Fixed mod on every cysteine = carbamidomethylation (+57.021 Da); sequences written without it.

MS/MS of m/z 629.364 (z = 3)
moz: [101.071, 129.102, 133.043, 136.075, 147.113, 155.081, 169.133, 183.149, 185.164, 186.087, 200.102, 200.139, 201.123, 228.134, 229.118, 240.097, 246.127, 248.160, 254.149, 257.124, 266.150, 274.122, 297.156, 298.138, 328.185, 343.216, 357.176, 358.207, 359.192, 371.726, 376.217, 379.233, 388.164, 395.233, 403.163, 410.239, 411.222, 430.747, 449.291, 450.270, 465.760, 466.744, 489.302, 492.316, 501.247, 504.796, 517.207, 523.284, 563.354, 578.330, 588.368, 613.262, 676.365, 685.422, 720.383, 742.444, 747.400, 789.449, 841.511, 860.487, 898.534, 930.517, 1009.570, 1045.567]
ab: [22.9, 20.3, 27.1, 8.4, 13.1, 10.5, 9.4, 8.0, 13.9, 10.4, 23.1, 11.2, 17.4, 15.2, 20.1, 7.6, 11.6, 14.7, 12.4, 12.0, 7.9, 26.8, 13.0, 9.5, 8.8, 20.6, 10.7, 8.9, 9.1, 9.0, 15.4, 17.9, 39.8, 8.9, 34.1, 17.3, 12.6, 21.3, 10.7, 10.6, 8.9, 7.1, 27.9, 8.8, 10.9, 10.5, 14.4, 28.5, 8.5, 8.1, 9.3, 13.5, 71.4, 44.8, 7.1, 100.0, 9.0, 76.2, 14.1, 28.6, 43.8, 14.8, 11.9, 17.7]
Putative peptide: IPAEPPALAQGVGPVLQTK
Estimated confidence: 99%
Elemental formula: C86H144N22O25 | Calculated mass: 1885.0673 Da | Matched intensity: 61% | Bonds covered: 13 of 18 | Measured neutral mass: 1885.070 Da | Stretches of unproven order: I1-E4, P5-A7
Fragment annotation:
101.071	imm(Q)
129.102	y1-H2O
147.113	y1
155.081	int. GP
183.149	a2
186.087	int. QG
200.102	int. AQ
248.160	y2
254.149	int. VGP
257.124	int. AQG
266.150	int. PPA
298.138	int. PAE
343.216	y6²⁺
358.207	y3-H2O
359.192	y3-NH3
371.726	y7²⁺
376.217	y3
379.233	int. PPAL
411.222	b4
450.270	int. PPALA
489.302	y4
504.796	y10-H2O²⁺
578.330	int. PPALAQ
588.368	y5
676.365	b7
685.422	y6
742.444	y7
789.449	b8
841.511	y8
860.487	b9
898.534	y9
1009.570	y10-NH3
1045.567	b11

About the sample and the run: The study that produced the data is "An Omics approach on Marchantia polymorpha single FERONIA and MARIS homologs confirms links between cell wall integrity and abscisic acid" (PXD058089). The origin of the sample is Marchantia polymorpha. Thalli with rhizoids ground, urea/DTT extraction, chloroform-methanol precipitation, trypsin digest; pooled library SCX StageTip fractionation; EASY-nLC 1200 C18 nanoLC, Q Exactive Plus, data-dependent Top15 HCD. The sample: run type: fraction series; material: thallus with rhizoids; pooled conditions: Tak-1, Tak-2, Mpfer-1, Mpmri-1; extract: strong cation exchange fractionation; fraction: SCX fraction 5. Proteins were proteolysed with trypsin. Fragment spectra were generated by HCD and measured on Q Exactive Plus.